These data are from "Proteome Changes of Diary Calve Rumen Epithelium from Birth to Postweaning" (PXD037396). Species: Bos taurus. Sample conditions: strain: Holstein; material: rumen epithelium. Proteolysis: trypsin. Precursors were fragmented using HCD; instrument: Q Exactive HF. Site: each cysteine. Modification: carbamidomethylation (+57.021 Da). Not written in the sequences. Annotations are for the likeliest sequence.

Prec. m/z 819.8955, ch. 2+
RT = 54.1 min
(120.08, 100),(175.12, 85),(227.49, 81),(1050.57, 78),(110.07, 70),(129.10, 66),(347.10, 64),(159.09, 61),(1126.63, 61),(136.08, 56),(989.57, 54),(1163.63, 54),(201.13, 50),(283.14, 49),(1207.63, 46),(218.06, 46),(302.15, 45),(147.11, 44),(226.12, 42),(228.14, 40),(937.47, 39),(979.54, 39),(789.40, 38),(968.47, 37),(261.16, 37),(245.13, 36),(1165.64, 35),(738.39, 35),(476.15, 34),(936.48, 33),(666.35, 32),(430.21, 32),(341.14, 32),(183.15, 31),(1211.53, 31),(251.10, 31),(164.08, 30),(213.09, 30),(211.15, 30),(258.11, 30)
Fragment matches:
imm F 120.08
y9 1050.57
y1-H2O 129.10
b3 347.10
y10 1163.63
b2 218.06
y1 147.11
y8 979.54
y6 738.39
b4 476.15
First choice: CGEEIALQFVDMVK (0.99)
PTMs: only the fixed ones | Chemical formula: C71H115N17O23S2 | Calculated monoisotopic mass: 1637.7793 Da | Precursor mass error: -1.7 ppm | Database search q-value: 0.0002 | Source protein: D-3-phosphoglycerate dehydrogenase (PHGDH, Q5EAD2) | Protein positions: 295-308 | Observed mass: 1637.776 Da